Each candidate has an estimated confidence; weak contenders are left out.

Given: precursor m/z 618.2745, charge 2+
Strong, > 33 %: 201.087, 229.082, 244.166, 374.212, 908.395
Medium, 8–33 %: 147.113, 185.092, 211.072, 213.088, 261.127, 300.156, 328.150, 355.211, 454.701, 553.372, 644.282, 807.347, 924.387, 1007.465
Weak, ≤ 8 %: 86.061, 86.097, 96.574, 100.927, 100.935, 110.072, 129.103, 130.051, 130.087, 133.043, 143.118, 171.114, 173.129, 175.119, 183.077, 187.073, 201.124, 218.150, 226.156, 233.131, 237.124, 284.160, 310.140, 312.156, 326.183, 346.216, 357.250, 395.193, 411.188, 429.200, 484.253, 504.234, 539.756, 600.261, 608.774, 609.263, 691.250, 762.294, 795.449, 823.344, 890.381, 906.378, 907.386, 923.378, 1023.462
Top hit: [+42.0106]-DAVTYC[+57.0215]EHAK (likely, 75%)
Neutral mass: 1234.534 Da
Fragment annotation: 110.072 -> imm. H, 129.103 -> y1-H2O+, 130.051 -> a1+, 130.087 -> y1-NH3+, 133.043 -> imm. C(cam), 143.118 -> int. AV-CO, 147.113 -> y1+, 171.114 -> int. AV, 201.087 -> a2+, 201.124 -> y2-NH3+, 211.072 -> b2-H2O+, 218.150 -> y2+, 229.082 -> b2+, 300.156 -> a3+, 310.140 -> b3-H2O+, 328.150 -> b3+, 355.211 -> y3+, 411.188 -> b4-H2O+, 429.200 -> b4+, 454.701 -> y7++, 484.253 -> y4+, 504.234 -> y8++, 539.756 -> y9++, 609.263 -> prec-H2O++, 644.282 -> y5+, 807.347 -> y6+, 890.381 -> y7-H2O+, 908.395 -> y7+, 1007.465 -> y8+

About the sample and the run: Sampled organism(s): Caenorhabditis elegans. Conditions of this sample: fraction: gel slice 7. The protein sample was treated with trypsin for digestion. Setup: Q Exactive, HCD.